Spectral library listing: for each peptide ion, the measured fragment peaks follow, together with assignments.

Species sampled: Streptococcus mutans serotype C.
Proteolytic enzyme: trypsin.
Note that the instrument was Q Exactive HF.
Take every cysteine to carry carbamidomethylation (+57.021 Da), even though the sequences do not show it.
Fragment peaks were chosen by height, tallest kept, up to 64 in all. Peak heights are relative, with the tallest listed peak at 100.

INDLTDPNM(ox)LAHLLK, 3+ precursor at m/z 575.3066
120.081 18
129.102 33 y1-18
130.086 28 y1-17
136.076 24
141.102 7
147.113 49 y1
171.077 7
173.128 36
175.119 8
183.113 38
184.072 13
187.144 8 y3^2+
200.139 12 a2
201.123 100 internal DL-28
202.082 14 internal ND-28
211.108 27 b2-17
212.102 25 internal PN
215.139 7 internal LT
215.831 33
217.082 8 internal TD
228.134 38 b2
229.118 44 internal DL
230.077 59 internal ND
251.149 14 internal HL
260.195 24 y2
298.139 13
312.156 17
322.187 22 internal LAH
326.133 25 b3-17
343.160 94 b3
359.139 14 internal PNM(ox)
373.280 17 y3
402.248 8
409.170 7
411.223 34
427.190 14
435.272 13 internal LAHL
494.801 25 y9-64^2+
510.338 39 y4
517.274 16
526.800 70 y9^2+
581.374 36 y5
584.308 13 y10^2+
618.317 20
680.325 14
689.360 7
694.458 28 y6
729.401 12
777.499 7 y7-64
793.401 22
841.488 15 y7
842.490 15 y7 isotope
891.531 15
906.486 14
907.475 7
908.458 7
955.542 16 y8
988.593 64 y9-64
1052.592 74 y9
1054.579 13
1103.615 17 y10-64
1167.615 22 y10
1204.650 14
1269.654 8
P(correct): 0.99

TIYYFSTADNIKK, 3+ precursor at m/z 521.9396
110.072 5
119.049 5
120.081 18 F immonium
127.087 2
129.092 1
129.102 20 y1-18
130.086 4 y1-17
136.076 100 Y immonium
142.123 7
143.117 5
145.097 2 internal TA-28
147.113 8 y1
159.077 1
161.092 1 internal ST-28
171.076 1 internal ST-18
173.092 1 internal TA
175.119 4
185.165 2
187.144 86 a2
189.086 1 internal ST
195.076 2
207.112 8 internal FS-28
215.139 13 b2
216.242 2
216.267 7
230.114 2
235.108 4 internal FS
235.144 9
237.123 6
249.159 2
263.137 2
275.208 6 y2
283.143 10
297.678 4
299.138 43 internal YY-28
301.112 1 internal ADN
303.667 6
318.143 2
327.134 13 internal YY
347.192 3
378.203 3 b3
386.214 1
502.335 4 y4
512.279 1 y9^2+
585.252 1
594.341 5
602.272 1
617.360 4 y5
659.401 1
675.338 1 y11^2+
688.400 8 y6
709.367 4
732.360 6
744.408 2
749.356 1
789.442 11 y7
823.435 4
845.446 1
858.466 1 y8-18
876.479 21 y8
1006.533 2 y9-17
1023.546 21 y9
1186.592 2
1187.612 1
P(correct): 0.99

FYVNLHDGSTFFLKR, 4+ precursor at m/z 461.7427
129.102 21
130.086 8
136.076 100 Y immonium
147.113 12
175.119 29 y1
183.113 14
185.164 4
187.107 25
200.139 7 y3-17^2+
201.123 7
214.118 6 internal VN
216.331 32
233.165 4
235.120 6
235.145 24
236.650 4
244.166 15
251.148 4 internal LH
253.093 5 internal HD
283.142 25 a2
303.211 7 y2
303.646 6
303.689 14
315.202 4
344.143 4
359.027 26
416.296 24 y3
429.087 7
444.240 11
508.311 4
543.313 19
563.365 29 y4
604.312 14 y10^2+
710.432 7 y5
955.530 14 y8
1070.554 24 y9
P(correct): 0.99